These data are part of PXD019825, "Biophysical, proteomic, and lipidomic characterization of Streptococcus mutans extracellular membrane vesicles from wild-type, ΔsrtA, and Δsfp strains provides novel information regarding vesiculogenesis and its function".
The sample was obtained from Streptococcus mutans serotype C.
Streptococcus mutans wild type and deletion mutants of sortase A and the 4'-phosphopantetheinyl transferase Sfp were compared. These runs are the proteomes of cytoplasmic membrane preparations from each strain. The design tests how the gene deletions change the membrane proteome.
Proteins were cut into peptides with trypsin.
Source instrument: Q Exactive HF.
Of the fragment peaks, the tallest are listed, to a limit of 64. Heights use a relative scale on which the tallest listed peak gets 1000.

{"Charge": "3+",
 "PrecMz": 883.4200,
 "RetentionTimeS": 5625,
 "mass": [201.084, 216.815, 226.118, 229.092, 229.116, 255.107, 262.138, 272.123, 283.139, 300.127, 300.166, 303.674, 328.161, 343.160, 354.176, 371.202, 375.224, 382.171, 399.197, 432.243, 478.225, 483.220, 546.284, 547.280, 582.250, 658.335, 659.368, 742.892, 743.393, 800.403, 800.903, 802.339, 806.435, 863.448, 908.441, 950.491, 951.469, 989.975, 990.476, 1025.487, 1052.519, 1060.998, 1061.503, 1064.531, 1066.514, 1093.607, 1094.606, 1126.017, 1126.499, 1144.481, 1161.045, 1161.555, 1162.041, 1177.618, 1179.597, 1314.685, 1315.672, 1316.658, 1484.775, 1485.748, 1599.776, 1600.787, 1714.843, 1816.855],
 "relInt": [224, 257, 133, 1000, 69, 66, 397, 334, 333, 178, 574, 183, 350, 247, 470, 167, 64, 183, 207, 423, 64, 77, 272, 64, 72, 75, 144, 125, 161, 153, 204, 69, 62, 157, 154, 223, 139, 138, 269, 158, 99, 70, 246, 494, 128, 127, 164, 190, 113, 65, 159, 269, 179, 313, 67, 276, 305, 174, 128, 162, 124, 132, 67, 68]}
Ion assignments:
| m/z | ion |
|---|---|
| 262.138 | y2 +DK |
| 375.224 | y3 +L |
| 432.243 | y4 +G |
| 546.284 | y5 +N |
| 659.368 | y6 +L |
| 806.435 | y7 +F |
| 863.448 | y8 +G |
| 950.491 | y9 +S |
| 1064.531 | y10 +N |
| 1177.618 | y11 +I |
| 1314.685 | y12 +H |
| 1484.775 | y14 +GL |
| 742.892 | y14 2+ |
| 800.403 | y15 2+ +D |
| 1714.843 | y16 +D |
| 908.441 | y17 2+ +T |
| 989.975 | y18 2+ +Y |
| 1025.487 | y19 2+ +A |
| 1060.998 | y20 2+ +A |
| 1161.045 | y22 2+ +AE |
| 229.092 | b3 +GGN |
| 328.161 | b4 +V |
| 399.197 | b5 +A |
| 382.171 | b5-NH3 |
| 582.250 | b7-NH3 |
| 300.166 | a4 |
| 371.202 | a5 |
| 201.084 | int(AE) |
| 229.116 | int(LD) |
| 272.123 | int(AEA) |
| 343.160 | int(AEAA) |
| 743.393 | y14 2+ isotope |
| 800.903 | y15 2+ isotope |
| 990.476 | y18 2+ isotope |
| 1161.555 | y22 2+ isotope |
Likeliest peptide: GGNVAEAAYTDDGLHINSGFLNGLDK
ID confidence: 0.99
Modifications: none
Elemental formula: C114H174N32O41
Calculated mass: 2647.2514 Da
Mass error: -5.0 ppm
Observed mass: 2647.238 Da
Order not fixed by the main ion series: G1-N3, G13-L14, D25-K26